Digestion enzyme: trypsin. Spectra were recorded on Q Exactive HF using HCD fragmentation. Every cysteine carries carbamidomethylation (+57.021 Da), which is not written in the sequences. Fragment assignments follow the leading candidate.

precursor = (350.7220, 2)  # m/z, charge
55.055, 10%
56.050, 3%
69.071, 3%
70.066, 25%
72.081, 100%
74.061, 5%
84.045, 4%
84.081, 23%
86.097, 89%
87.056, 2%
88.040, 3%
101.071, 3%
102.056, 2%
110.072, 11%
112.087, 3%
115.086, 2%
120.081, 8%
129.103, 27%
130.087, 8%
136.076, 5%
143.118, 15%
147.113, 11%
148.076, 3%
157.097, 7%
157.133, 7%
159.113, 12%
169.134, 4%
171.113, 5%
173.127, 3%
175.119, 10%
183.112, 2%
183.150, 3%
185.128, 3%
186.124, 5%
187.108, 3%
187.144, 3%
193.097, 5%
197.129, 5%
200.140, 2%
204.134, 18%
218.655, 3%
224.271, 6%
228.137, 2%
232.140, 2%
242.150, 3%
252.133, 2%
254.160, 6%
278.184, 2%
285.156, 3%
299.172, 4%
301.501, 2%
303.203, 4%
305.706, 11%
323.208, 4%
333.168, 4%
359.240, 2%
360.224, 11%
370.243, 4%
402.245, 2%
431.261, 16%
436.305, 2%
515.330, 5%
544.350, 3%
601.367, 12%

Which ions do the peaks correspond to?
147.113  y1
204.134  y2
303.203  y3
360.224  y4
431.261  y5
544.350  y6
601.367  y7
157.097  b2
130.087  y1-NH3
186.124  y2-H2O
187.108  y2-NH3
323.208  b4-H2O
129.103  a2
143.118  int GI-CO
157.133  int IA-CO
171.113  int GI
185.128  int IA
228.137  int AGV
242.150  int GIA
285.156  int AGVG
299.172  int GIAG
72.081  immonium V
84.081  immonium K-NH3
86.097  immonium L/I

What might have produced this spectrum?
VGIAGVGK
Assignment confidence: very high, 99%
Also possible: none

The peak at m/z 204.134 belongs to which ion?
Peak at m/z 204.134, assigned y2: the last 2 residues (GK), charge 1+.

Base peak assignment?
The ion at m/z 72.081 is immonium V, corresponding to the immonium ion of valine.

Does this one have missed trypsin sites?
The peptide contains none.

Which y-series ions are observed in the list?
y1, y2, y3, y4, y5, y6 and y7.